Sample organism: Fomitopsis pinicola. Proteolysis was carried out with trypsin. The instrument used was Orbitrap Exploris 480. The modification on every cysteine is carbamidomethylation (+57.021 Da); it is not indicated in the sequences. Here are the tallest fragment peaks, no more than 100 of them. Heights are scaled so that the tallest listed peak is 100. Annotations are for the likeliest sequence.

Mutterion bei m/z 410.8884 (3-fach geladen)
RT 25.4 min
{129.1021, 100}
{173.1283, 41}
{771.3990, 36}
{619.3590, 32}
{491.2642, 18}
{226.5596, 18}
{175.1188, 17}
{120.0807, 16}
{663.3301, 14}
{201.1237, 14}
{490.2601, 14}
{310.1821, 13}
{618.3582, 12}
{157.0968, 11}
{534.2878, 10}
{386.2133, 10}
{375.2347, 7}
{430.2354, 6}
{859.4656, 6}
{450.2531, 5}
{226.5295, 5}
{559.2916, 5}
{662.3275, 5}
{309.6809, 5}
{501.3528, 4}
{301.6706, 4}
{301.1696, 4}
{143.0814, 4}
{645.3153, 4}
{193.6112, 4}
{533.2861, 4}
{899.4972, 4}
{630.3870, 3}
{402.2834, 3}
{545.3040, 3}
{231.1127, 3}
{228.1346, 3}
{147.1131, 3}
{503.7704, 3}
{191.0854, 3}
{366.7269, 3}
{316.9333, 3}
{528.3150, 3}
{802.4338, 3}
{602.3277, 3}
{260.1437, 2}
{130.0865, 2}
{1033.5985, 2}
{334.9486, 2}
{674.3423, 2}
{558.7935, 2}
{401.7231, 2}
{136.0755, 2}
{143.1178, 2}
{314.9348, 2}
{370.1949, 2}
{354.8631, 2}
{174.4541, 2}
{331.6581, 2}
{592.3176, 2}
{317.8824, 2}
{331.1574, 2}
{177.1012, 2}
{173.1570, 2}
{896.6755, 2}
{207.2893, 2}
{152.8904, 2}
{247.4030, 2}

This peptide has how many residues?
Length: 10 residues.

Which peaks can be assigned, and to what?
a2 at 173.1283, y6 at 771.3990, y1 at 175.1188, b2 at 201.1237, y7^2 at 450.2531, y9^2 at 559.2916, y7 at 899.4972, y4 at 545.3040, y5 at 674.3423

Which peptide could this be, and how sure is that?
ISMKPEELQR [almost certain]

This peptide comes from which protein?
Plasma membrane ATPase (FOMPIDRAFT_1025507, S8FCA1, Fomitopsis schrenkii), residues 970 to 979.

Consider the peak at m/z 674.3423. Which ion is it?
The signal at m/z 674.3423 corresponds to y5, namely the last 5 residues (EELQR), charge 1+.